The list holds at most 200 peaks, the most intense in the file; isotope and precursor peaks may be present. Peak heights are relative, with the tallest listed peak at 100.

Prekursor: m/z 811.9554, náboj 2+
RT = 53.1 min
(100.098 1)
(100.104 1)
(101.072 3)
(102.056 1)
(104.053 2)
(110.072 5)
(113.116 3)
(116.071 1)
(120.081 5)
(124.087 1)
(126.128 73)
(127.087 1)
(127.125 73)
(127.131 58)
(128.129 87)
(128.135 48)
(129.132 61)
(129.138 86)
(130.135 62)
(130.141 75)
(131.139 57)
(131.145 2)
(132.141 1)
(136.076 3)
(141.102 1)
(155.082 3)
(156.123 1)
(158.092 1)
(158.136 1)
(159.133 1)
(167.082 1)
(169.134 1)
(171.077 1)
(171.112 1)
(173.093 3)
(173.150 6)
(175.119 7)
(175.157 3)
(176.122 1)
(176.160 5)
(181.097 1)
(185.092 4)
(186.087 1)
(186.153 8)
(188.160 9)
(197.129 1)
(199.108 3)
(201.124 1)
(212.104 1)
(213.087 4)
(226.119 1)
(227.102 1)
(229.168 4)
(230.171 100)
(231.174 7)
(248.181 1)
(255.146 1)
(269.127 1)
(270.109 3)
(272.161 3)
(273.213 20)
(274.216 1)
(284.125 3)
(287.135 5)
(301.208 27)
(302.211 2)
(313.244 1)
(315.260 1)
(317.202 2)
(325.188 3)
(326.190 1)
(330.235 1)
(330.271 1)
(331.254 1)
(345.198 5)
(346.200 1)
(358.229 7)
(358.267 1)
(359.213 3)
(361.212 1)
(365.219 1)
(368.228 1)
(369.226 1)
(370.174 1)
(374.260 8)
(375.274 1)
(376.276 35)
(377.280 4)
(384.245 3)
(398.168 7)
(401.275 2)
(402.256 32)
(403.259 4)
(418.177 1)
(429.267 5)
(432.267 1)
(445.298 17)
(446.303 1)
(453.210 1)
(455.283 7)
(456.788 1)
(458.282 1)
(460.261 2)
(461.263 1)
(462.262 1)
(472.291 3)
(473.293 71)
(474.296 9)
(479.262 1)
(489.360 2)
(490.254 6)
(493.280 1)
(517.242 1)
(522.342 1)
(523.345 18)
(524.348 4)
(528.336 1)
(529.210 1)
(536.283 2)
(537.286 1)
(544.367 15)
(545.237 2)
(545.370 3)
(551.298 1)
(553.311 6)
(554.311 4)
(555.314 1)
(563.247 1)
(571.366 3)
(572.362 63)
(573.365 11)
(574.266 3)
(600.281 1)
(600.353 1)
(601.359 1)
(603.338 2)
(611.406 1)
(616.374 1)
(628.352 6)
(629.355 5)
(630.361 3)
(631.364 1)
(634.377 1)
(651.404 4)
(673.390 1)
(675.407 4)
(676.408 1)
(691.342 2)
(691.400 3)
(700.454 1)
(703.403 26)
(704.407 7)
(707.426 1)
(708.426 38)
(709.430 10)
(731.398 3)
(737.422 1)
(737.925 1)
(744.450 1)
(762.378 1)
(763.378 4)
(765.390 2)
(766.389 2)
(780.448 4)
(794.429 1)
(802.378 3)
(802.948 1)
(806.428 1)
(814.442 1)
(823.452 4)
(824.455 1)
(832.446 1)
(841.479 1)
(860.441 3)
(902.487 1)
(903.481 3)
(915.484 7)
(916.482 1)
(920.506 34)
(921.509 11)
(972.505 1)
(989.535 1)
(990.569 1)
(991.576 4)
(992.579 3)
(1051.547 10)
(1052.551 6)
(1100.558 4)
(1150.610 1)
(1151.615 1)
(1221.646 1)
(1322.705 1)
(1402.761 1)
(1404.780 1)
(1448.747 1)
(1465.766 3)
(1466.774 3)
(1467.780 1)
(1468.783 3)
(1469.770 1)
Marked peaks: 376.276: y(1), 523.345: y(2), 651.404: y(3), 708.426: y(4), 823.452: y(5), 920.506: y(6), 1051.547: y(7), 1150.610: y(8), 1221.646: y(9), 1322.705: y(10), 301.208: b(1), 402.256: b(2), 473.293: b(3), 572.362: b(4), 703.403: b(5), 915.484: b(7), 972.505: b(8), 1100.558: b(9), 358.267: y(1)-H2O, 634.377: y(3)-NH3, 691.400: y(4)-NH3, 806.428: y(5)-NH3, 902.487: y(6)-H2O, 903.481: y(6)-NH3, 384.245: b(2)-H2O, 455.283: b(3)-H2O, 273.213: a(1), 374.260: a(2), 445.298: a(3), 544.367: a(4), 675.407: a(5), 802.948: prec-H2O++, 155.082: int. TA-H2O, 158.092: int. GQ-CO, 171.112: int. AV, 173.093: int. TA, 185.092: int. PD-CO, 186.087: int. GQ, 213.087: int. PD, 270.109: int. PDG, 272.161: int. TAV, 398.168: int. PDGQ, 545.237: int. PDGQF, 101.072: immonium Q, 104.053: immonium M, 120.081: immonium F, 230.171: tag ion, 126.128: reporter ion, 127.125: reporter ion, 127.131: reporter ion, 128.129: reporter ion, 128.135: reporter ion, 129.132: reporter ion, 129.138: reporter ion, 130.135: reporter ion, 130.141: reporter ion, 131.139: reporter ion, 131.145: reporter ion, 132.141: reporter ion M+1, 231.174: tag ion M+1, 274.216: a(1) M+1, 302.211: b(1) M+1, 377.280: y(1) M+1, 403.259: b(2) M+1, 446.303: a(3) M+1, 474.296: b(3) M+1, 524.348: y(2) M+1, 545.370: a(4) M+1, 573.365: b(4) M+1, 676.408: a(5) M+1, 704.407: b(5) M+1, 709.430: y(4) M+1, 824.455: y(5) M+1, 916.482: b(7) M+1, 921.509: y(6) M+1, 1052.551: y(7) M+1, 1151.615: y(8) M+1
Plausible peptides:
- [TMT6plex]-ATAVMPDGQFK[TMT6plex] - 99%
PTMs: a TMT 6/10/11-plex tag on the N-terminus and a TMT 6/10/11-plex tag on K11; Theoretical neutral mass: 1621.8904 Da; Precursor error: +3.6 ppm; Matched intensity: 84%; Bond coverage: 10 of 10; Protein match: Peroxiredoxin-1 (Prdx1, P35700); Position in protein: 17-27; Precursor neutral mass: 1621.896 Da; Order taken from the database: none

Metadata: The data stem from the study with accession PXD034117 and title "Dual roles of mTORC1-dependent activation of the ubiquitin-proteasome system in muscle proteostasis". The sample originates from Mus musculus. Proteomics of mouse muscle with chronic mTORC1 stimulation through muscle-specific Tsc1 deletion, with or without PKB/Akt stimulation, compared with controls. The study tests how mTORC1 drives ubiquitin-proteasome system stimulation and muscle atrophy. Sample details: material: skeletal muscle. The digest was prepared with trypsin. Acquired on Q Exactive HF.